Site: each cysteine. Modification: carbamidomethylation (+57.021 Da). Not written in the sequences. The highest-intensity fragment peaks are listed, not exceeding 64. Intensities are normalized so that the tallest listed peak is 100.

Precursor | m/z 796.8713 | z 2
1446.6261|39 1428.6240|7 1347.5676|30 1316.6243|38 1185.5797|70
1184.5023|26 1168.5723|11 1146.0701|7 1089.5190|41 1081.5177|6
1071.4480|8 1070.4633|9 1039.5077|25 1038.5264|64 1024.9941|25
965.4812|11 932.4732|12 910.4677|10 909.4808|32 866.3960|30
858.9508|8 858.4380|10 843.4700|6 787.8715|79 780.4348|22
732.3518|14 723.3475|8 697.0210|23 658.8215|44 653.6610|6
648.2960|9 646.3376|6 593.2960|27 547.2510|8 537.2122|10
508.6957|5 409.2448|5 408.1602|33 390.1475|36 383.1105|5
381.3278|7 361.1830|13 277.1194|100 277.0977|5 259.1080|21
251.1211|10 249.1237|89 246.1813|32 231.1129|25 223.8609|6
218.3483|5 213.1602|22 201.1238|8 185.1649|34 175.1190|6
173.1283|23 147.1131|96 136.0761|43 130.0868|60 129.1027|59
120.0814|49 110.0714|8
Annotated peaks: y1+ (147.1131), y2+ (246.1813), y3+ (409.2448), y6+ (780.4348), y7+ (909.4808), y8+ (1038.5264), y9+ (1185.5797), y9++ (593.2960), y10+ (1316.6243), y10++ (658.8215), y11++ (732.3518), b2+ (277.1194), b3+ (408.1602), b8+ (1070.4633), b9+ (1184.5023), b10+ (1347.5676), b11+ (1446.6261), y1-H2O+ (129.1027), y1-NH3+ (130.0868), y9-NH3+ (1168.5723), y11-H2O++ (723.3475), b2-H2O+ (259.1080), b3-H2O+ (390.1475), b4-H2O+ (537.2122), b11-H2O+ (1428.6240), a2+ (249.1237), precursor-H2O++ (787.8715), immonium F (120.0814), immonium Y (136.0761)
Sequence: EFMFEETRNYVK (prob. 90%)
Molecular formula: C72H105N17O22S; Intensity explained: 73%; Backbone bonds with an ion: 10 of 11; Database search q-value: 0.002; Protein match: Long-chain specific acyl-CoA dehydrogenase, mitochondrial (Acadl, P51174); Position in protein: 304-315; Species: Mus musculus; Precursor neutral mass: 1591.728 Da; Termini: one end was not made by the enzyme; Residues the ladder does not order: T7-R8

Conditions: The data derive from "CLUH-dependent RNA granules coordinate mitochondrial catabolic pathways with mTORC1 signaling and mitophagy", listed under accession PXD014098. The sample was prepared from Mus musculus. Experimental condition: material: primary hepatocytes; genotype: liver-specific Cluh knockout. Digestion of the proteins employed trypsin. Mass spectrometer Q Exactive, fragmentation HCD.